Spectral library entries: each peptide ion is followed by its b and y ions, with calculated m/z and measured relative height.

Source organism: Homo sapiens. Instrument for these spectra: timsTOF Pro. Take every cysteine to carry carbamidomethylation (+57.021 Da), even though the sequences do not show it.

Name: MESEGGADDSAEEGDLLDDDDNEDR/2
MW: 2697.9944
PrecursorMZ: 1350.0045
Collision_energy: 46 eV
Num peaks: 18
533.231 16 y4
534.186 41 b5
591.208 32 b6
648.258 24 y5
662.245 16 b7
763.285 26 y6
777.272 100 b8
878.312 41 y7
892.299 50 b9
979.331 36 b10
993.339 66 y8
1050.368 29 b11
1106.423 9 y9
1179.411 16 b12
1219.507 17 y10
1391.556 20 y12
1480.502 29 b15
1520.598 19 y13

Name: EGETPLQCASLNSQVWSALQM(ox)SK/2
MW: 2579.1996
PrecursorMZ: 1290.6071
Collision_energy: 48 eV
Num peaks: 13
381.180 81 y3
417.162 100 b4
509.239 71 y4
622.323 60 y5
627.298 56 b6
693.360 11 y6
755.357 70 b7
780.392 28 y7
966.471 58 y8
986.425 64 b9
1065.540 11 y9
1193.598 67 y10
1280.630 33 y11

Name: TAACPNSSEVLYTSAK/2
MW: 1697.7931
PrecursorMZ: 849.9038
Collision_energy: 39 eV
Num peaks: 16
244.129 76 b3
404.160 99 b4
406.230 52 y4
569.293 100 y5
615.255 8 b6
682.377 39 y6
702.288 22 b7
781.445 42 y7
789.320 41 b8
910.488 38 y8
997.520 43 y9
1017.431 38 b10
1084.552 23 y10
1130.515 22 b11
1198.595 29 y11
1295.648 34 y12

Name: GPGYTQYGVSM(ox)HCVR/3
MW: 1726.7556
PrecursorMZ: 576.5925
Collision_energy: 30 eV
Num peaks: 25
212.103 88 b3
375.166 67 b4
403.176 48 y6²⁺
434.218 75 y3
452.710 52 y7²⁺
476.214 52 b5
481.221 100 y8²⁺
562.752 75 y9²⁺
571.277 88 y4
604.273 37 b6
626.782 62 y10²⁺
647.780 58 b12²⁺
677.306 63 y11²⁺
718.312 46 y5
758.837 78 y12²⁺
767.336 25 b7
777.329 29 b14²⁺
787.348 54 y13²⁺
805.344 37 y6
824.357 36 b8
904.413 45 y7
923.426 43 b9
961.434 61 y8
1124.498 12 y9
1252.556 53 y10

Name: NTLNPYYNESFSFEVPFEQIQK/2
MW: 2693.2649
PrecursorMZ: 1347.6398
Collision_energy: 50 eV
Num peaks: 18
275.171 72 y2
329.182 100 b3
388.255 76 y3
443.225 84 b4
516.314 47 y4
540.278 45 b5
645.357 12 y5
703.341 47 b6
866.404 36 b7
889.478 53 y7
980.447 29 b8
988.546 27 y8
1109.490 32 b9
1117.589 46 y9
1196.522 25 b10
1264.657 12 y10
1343.590 15 b11
1351.689 53 y11

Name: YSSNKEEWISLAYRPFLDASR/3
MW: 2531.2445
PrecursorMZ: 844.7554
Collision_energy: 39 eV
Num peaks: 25
251.103 97 b2
262.151 80 y2
333.188 83 y3
448.215 11 y4
481.264 61 y8²⁺
561.299 88 y5
580.273 50 b5
598.315 100 y10²⁺
698.373 51 y12²⁺
704.841 57 b12²⁺
708.367 47 y6
709.315 49 b6
754.915 78 y13²⁺
805.420 41 y7
838.358 24 b7
847.954 44 y14²⁺
912.476 39 y15²⁺
961.521 11 y8
976.997 58 y16²⁺
1041.044 50 y17²⁺
1098.066 59 y18²⁺
1100.539 45 b18²⁺
1137.521 40 b9
1141.582 19 y19²⁺
1185.098 45 y20²⁺

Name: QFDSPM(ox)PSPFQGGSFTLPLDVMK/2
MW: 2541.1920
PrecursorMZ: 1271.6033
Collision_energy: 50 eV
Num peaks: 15
377.222 53 y3
478.193 25 b4
492.249 71 y4
575.246 32 b5
702.385 100 y6
722.281 50 b6
815.470 44 y7
906.366 43 b8
916.517 35 y8
1003.419 9 b9
1150.487 30 b10
1207.639 57 y11
1264.661 47 y12
1278.546 22 b11
1626.689 56 b15

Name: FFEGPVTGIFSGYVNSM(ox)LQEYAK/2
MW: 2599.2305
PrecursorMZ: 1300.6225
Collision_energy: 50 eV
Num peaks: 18
381.213 34 y3
424.187 51 b3
481.208 42 b4
510.256 43 y4
638.314 39 y5
677.329 100 b6
751.398 45 y6
778.377 69 b7
835.398 20 b8
898.434 54 y7
948.483 33 b9
985.466 48 y8
1095.551 30 b10
1099.509 37 y9
1361.641 36 y11
1402.668 11 b13
1418.662 33 y12
1501.736 34 b14

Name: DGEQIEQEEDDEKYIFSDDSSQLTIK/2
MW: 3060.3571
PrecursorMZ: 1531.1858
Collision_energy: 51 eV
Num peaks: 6
361.245 76 y3
474.329 59 y4
543.241 97 b5
689.419 67 y6
1240.606 100 y11
1516.753 11 y13

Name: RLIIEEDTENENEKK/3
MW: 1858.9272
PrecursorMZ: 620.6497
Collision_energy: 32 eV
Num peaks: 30
270.192 33 b2
275.208 15 y2
313.205 23 b5²⁺
377.727 49 b6²⁺
381.193 22 y6²⁺
383.277 38 b3
404.250 20 y3
435.240 21 b7²⁺
445.714 46 y7²⁺
485.764 20 b8²⁺
496.238 35 y8²⁺
496.361 87 b4
518.293 34 y4
553.752 25 y9²⁺
625.403 100 b5
647.336 17 y5
754.446 35 b6
761.379 51 y6
857.418 16 b14²⁺
869.473 42 b7
890.421 21 y7
970.520 22 b8
991.469 12 y8
1099.563 10 b9
1106.496 30 y9
1213.606 18 b10
1235.539 10 y10
1342.649 14 b11
1364.581 3 y11
1477.665 14 y12

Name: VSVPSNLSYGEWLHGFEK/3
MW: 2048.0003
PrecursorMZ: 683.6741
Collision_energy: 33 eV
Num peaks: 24
276.155 17 y2
423.224 15 y3
458.737 30 y7²⁺
480.245 25 y4
523.259 25 y8²⁺
551.769 17 y9²⁺
584.304 3 b6
617.304 22 y5
633.301 29 y10²⁺
676.817 15 y11²⁺
730.388 16 y6
733.359 32 y12²⁺
784.420 12 b8
790.381 14 y13²⁺
833.897 16 y14²⁺
882.423 100 y15²⁺
916.468 28 y7
931.957 23 y16²⁺
975.473 23 y17²⁺
1045.510 17 y8
1102.532 23 y9
1265.595 19 y10
1352.627 23 y11
1579.754 14 y13